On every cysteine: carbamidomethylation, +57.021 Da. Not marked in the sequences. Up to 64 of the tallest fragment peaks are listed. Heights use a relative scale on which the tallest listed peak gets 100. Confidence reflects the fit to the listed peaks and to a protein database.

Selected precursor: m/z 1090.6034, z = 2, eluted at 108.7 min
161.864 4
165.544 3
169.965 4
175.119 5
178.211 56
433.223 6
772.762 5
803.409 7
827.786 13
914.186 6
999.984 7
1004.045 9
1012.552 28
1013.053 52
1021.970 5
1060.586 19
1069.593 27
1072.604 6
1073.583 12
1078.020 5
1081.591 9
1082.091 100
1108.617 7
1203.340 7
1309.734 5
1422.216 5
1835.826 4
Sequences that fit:
  RFEQLELRPVLYNYLAR, probability 0.90
PTMs: none; Formula: C101H158N28O26; Calculated mass: 2179.1902 Da; Precursor mass error: +0.9 ppm; Intensity explained: 55%; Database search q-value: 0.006; Order not shown by the fragments: F2-E3, Q4-E6, L7-R8, P9-A16
Matched peaks:
175.119,y1
1108.617,y9
1012.552,y16²⁺
433.223,b3
803.409,b6
1072.604,b8
1004.045,y16-NH3²⁺
1081.591,precursor-H2O²⁺
1082.091,precursor-NH3²⁺
1013.053,y16²⁺+i

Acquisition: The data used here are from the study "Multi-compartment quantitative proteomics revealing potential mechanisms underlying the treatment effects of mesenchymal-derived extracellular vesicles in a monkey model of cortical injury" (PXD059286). Taxonomy: Macaca mulatta. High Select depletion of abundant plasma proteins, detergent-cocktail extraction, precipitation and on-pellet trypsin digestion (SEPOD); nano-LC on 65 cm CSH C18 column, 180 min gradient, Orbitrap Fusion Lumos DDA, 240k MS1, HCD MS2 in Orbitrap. Conditions of this sample: material: depleted plasma; health: cortical injury of primary motor cortex; time: 14 days after injury (before second infusion). The proteins underwent trypsin digestion. Fragment spectra were generated by HCD and measured on Orbitrap Fusion Lumos.